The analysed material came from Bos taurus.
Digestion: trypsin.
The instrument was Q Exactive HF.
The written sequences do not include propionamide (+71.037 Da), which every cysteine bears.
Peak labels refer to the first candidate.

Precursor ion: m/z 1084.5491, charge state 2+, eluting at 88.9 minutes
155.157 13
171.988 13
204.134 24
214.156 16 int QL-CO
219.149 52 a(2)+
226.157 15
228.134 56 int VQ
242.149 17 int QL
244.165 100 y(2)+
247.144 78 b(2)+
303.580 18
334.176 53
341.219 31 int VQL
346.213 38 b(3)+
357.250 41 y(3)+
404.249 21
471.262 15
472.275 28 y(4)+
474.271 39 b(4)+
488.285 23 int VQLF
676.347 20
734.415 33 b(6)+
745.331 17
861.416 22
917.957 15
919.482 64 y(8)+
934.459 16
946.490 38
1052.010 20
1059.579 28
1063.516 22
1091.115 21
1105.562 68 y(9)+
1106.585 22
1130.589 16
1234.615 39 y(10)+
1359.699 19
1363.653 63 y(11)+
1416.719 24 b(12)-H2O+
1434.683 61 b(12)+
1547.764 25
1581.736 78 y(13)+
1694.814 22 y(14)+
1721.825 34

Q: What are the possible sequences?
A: FVVQLFAEEWGQYVDLPK
Conf.: 90%
Next best: none found